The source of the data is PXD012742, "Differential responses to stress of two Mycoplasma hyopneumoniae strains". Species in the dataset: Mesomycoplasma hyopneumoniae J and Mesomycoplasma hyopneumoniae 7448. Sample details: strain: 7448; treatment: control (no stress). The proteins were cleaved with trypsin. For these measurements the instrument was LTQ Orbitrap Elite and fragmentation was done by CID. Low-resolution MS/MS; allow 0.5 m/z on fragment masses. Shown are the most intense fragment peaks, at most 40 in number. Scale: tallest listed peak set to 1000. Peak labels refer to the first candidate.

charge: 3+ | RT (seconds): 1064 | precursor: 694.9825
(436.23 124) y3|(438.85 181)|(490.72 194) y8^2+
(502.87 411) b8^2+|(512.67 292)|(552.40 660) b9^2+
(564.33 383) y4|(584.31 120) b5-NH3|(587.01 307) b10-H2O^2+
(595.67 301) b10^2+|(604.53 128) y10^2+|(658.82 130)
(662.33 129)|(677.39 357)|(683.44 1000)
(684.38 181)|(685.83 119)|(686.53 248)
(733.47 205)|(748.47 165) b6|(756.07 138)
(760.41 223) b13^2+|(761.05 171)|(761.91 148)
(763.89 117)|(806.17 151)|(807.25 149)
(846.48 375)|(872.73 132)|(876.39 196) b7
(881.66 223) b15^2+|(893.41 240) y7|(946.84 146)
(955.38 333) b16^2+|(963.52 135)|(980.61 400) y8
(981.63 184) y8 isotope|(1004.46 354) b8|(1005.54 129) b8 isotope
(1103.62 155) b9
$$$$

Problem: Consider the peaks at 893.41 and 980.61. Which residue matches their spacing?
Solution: The residue matching the gap of 87.20 is serine (S), residue mass 87.03.

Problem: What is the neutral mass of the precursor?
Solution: 2081.926 Da, obtained as 3 × (m/z − 1.00728).

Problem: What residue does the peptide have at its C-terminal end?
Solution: Arginine (R).

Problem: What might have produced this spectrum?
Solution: QNQDDFQQVSSNQQNFR (confidence 99%)

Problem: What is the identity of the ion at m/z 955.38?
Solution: m/z 955.38 corresponds to b16^2+, i.e. the first 16 residues (QNQDDFQQVSSNQQNF), charge 2+.